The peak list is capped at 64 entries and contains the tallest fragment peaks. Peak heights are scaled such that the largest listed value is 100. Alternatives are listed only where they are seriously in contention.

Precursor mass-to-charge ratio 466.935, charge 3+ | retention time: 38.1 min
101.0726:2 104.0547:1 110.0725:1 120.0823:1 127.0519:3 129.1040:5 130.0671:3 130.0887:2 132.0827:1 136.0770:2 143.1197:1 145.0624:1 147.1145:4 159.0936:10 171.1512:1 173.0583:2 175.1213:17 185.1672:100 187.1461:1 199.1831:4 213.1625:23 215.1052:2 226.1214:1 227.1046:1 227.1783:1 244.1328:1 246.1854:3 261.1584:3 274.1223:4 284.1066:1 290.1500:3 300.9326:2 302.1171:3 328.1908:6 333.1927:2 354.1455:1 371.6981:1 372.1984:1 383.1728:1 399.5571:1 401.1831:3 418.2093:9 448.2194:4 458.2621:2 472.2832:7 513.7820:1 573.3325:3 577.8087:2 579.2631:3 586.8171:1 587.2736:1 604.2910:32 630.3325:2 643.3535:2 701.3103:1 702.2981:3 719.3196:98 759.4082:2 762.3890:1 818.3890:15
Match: LLQEHQYLINK
P(correct): 90%
Competing matches: none
PTMs: none; Calculated monoisotopic mass: 1397.7667 Da; Bond coverage: 5 of 10; Protein: ABC transporter ATP-binding protein (KIJ12_05870, A0A9Q3XVJ9); Protein positions: 240-250
Assignments: 129.1040 = y1-H2O, 199.1831 = a2, 448.2194 = b7-NH3^2, 147.1145 = y1, 261.1584 = y2, 101.0726 = immonium Q, 130.0887 = y1-NH3, 458.2621 = y7^2, 643.3535 = y10^2, 577.8087 = y9-H2O^2, 136.0770 = immonium Y, 110.0725 = immonium H, 227.1783 = b2, 586.8171 = y9^2, 513.7820 = y8-H2O^2, 244.1328 = y2-NH3
Looks chimeric with: LVDWQDR [z=2] - 175.1213 = y1, 213.1625 = b2, 290.1500 = y2, 328.1908 = b3, 418.2093 = y3, 604.2910 = y4, 719.3196 = y5, 818.3890 = y6

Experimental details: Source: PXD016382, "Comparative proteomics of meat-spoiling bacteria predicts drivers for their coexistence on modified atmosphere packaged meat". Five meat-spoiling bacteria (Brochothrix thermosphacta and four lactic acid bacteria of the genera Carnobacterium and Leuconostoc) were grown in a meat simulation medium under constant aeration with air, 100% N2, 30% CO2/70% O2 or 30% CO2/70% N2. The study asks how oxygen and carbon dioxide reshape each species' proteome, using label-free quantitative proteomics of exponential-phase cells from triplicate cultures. The sample: material: bacterial cells; medium: meat simulation medium; time: exponential growth phase. The peptides result from digestion with trypsin. Acquisition: HCD on Q Exactive HF-X.